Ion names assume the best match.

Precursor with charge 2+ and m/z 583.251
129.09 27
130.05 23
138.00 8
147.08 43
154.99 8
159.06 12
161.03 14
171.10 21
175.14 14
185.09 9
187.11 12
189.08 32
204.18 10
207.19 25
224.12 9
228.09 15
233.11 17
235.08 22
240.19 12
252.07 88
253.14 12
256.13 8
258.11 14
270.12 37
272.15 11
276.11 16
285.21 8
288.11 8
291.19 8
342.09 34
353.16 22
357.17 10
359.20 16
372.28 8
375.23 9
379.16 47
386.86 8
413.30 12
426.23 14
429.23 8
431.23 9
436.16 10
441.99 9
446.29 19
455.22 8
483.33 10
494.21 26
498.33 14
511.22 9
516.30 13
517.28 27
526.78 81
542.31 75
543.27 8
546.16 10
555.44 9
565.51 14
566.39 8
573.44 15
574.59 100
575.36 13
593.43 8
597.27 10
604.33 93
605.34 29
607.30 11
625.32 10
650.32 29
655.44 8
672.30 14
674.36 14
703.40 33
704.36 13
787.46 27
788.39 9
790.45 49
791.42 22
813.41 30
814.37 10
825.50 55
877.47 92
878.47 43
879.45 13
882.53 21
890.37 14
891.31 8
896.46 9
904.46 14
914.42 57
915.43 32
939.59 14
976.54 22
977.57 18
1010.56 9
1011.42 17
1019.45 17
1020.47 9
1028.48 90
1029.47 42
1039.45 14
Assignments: 147.08 (y1) | 276.11 (y2) | 379.16 (y3) | 494.21 (y4) | 593.43 (y5) | 650.32 (y6) | 813.41 (y7) | 914.42 (y8) | 1028.48 (y9) | 252.07 (b2) | 353.16 (b3) | 516.30 (b4) | 672.30 (b6) | 787.46 (b7) | 890.37 (b8) | 1019.45 (b9) | 129.09 (y1-H2O) | 1011.42 (y9-NH3) | 235.08 (b2-NH3) | 498.33 (b4-H2O) | 655.44 (b6-NH3) | 224.12 (a2) | 574.59 (parent-H2O++) | 788.39 (b7 isotope) | 814.37 (y7 isotope) | 891.31 (b8 isotope) | 915.43 (y8 isotope) | 1020.47 (b9 isotope) | 1029.47 (y9 isotope)
Peptide: HNTYGVDCEK
Certainty: confident
Modified residues: none
Formula: C48H72N14O18S
Protein match: Laminin subunit gamma-1 (Lamc1, P02468)
Position in protein: 307-316
Neutral mass: 1164.487 Da
Order not fixed by the main ion series: none

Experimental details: The biological material was derived from Mus musculus. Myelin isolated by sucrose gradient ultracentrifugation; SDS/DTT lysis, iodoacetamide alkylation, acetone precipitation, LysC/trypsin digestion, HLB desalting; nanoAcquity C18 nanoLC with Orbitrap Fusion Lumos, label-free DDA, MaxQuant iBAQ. Recorded for this sample: strain: C57BL/6J; material: sciatic nerve myelin fraction (pooled nerves); extract: myelin isolated by sucrose gradient ultracentrifugation. Enzyme used for proteolysis: trypsin. Fragmentation was carried out by HCD, with Orbitrap Fusion Lumos as the instrument. The fragment scans are low resolution (about ±0.5 m/z).